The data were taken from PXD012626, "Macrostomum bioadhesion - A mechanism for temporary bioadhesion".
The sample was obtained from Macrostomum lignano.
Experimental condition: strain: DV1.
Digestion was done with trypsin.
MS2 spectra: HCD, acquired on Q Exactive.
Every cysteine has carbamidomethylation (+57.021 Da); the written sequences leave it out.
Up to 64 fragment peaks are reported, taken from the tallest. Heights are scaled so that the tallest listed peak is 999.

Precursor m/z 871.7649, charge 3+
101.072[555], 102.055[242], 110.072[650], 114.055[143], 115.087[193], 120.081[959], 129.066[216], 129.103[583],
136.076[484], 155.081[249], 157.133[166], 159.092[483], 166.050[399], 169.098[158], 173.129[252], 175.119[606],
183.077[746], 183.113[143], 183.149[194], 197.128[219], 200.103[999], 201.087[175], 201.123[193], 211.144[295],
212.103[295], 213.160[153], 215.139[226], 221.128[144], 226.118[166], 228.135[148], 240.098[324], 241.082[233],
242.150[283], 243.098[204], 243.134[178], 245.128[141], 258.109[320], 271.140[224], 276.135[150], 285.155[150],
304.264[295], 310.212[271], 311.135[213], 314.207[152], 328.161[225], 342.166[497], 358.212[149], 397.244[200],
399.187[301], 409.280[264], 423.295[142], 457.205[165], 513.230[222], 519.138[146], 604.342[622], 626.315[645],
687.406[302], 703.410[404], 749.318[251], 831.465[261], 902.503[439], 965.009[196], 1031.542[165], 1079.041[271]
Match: AQQEGGDLGRQLEEAEAQVSQLTR (fairly confident, 90%)
Modifications: none
Mass error: -2.4 ppm
Intensity explained: 30%
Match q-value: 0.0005
Observed mass: 2612.273 Da
Residues whose order the peaks leave open: A1-Q2, G5-A15, S20-T23
Explained peaks:
- immonium Q, 101.07
- immonium E, 102.06
- y1, 175.12
- b2-NH3, 183.08
- b2, 200.10
- b3-NH3, 311.14
- b3, 328.16
- b4, 457.21
- y5, 604.34
- y6, 703.41
- y7, 831.47
- y8, 902.50
- y9, 1031.54
- y20(2+), 1079.04